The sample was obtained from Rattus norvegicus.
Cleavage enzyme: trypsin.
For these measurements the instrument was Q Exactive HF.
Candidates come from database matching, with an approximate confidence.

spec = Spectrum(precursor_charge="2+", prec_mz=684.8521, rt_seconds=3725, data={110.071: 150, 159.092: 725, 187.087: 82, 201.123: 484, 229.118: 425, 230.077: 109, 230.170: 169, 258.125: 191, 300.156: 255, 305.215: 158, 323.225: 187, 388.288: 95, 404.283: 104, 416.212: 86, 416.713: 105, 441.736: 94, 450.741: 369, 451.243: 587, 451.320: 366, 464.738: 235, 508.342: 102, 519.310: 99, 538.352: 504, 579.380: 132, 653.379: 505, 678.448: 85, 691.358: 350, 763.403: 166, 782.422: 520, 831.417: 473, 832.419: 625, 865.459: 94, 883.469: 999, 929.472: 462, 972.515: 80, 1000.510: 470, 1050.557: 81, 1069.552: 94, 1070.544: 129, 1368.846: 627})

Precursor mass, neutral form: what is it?
1367.690 Da, i.e. (m/z − 1.00728) × 2.

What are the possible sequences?
1) DIAWTEDSK(+304.21)	99%

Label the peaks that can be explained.
y1 = 451.32, y2 = 538.35, y3 = 653.38, y4 = 782.42, y5 = 883.47, y6 = 1069.55, b2 = 229.12, b3 = 300.16, y5-H2O = 865.46, a2 = 201.12, internal AW = 258.13, imm(W) = 159.09, whole tag = 305.22

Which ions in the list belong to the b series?
b2 and b3.

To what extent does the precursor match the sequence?
The calculated value is m/z 684.8520, and the resulting error is +0.2 ppm.

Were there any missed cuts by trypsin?
None present.